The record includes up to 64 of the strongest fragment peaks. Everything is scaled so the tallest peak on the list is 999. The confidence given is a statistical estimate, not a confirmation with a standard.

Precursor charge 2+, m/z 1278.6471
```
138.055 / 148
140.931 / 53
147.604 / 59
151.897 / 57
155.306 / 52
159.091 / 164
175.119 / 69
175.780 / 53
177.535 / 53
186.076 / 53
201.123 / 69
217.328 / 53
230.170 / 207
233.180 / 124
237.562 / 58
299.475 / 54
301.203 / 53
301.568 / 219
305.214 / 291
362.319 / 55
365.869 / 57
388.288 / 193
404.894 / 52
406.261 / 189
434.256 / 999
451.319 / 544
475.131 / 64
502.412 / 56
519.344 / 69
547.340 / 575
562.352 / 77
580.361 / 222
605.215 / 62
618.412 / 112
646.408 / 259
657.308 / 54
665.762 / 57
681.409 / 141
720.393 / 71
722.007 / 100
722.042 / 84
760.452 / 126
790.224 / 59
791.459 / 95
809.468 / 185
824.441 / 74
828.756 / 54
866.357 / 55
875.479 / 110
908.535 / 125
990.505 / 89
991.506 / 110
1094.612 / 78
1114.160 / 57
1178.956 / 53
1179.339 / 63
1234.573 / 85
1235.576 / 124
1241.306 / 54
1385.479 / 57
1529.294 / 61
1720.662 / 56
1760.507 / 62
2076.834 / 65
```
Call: (tmtpro)-ELVNDDEDIDWVQTEK(tmtpro)
Match confidence: 99%
Mods: a TMTpro tag on the N-terminus and a TMTpro tag on K16; Monoisotopic mass: 2555.2888 Da; Precursor error: -3.6 ppm; Bonds covered: 13 of 15; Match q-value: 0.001; Observed mass: 2555.280 Da
Peak annotations: imm(W) (159.091); cleaved tag (305.214); a1 (406.261); b1 (434.256); y1 (451.319); int(DDED) (475.131); a2 (519.344); b2 (547.340); y2-H2O (562.352); y2 (580.361); a3 (618.412); b3 (646.408); y3 (681.409); b4 (760.452); y4-H2O (791.459); y4 (809.468); b5 (875.479); y5 (908.535); b6 (990.505); b6 isotope (991.506); y6 (1094.612); b8 (1234.573); b8 isotope (1235.576)

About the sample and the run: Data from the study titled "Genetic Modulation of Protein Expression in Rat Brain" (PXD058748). In terms of species, the sample is from Rattus norvegicus. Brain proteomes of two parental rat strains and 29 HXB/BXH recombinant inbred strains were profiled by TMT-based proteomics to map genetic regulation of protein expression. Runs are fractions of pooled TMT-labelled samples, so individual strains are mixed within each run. Peptides were generated by digestion with trypsin. Setup: Orbitrap Fusion, HCD.